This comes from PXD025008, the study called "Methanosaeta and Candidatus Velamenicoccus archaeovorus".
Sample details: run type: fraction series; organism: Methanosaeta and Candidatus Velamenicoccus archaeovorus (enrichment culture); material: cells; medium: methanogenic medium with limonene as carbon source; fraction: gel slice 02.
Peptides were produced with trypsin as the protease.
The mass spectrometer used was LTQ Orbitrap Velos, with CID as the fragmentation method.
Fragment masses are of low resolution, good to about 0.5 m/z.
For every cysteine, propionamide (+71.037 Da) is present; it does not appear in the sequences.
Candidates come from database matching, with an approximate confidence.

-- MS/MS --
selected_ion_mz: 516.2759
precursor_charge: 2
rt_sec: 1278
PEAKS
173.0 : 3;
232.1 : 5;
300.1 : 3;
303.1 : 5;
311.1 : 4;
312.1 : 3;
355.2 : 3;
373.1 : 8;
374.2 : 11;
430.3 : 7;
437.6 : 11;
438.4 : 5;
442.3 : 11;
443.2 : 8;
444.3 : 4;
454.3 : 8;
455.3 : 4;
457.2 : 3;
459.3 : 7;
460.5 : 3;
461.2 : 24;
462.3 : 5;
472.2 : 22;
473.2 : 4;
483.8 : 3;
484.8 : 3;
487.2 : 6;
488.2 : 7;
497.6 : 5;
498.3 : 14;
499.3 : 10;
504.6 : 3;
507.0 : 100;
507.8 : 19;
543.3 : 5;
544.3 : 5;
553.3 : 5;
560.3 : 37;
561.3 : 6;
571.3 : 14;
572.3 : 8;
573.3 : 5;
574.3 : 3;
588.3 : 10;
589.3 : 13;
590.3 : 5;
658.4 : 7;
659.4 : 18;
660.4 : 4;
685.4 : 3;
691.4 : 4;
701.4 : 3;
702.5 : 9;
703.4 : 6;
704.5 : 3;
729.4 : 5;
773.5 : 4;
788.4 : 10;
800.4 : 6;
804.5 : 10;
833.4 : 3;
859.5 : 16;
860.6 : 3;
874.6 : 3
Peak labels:
507.0 → p-18^2
560.3 → y6
461.2 → y5
472.2 → b5
659.4 → y7
859.5 → y9
571.3 → b6
374.2 → y4
788.4 → y8
454.3 → b5-18
373.1 → b4
658.4 → b7
561.3 → y6 M+1
800.4 → b9
303.1 → y3
232.1 → y2
553.3 → b6-18
729.4 → b8
462.3 → y5 M+1
660.4 → y7 M+1
473.2 → b5 M+1
173.0 → b2
860.6 → y9 M+1
355.2 → b4-18
Possible peptides:
* TAAEVVSAAGR, probability 0.99
Mods: none
Precursor error: -3.4 ppm
Matched intensity: 57%
Cleavages seen: 8 of 10
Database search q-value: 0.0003
Observed mass: 1030.537 Da
Order taken from the database: T1-A2, G10-R11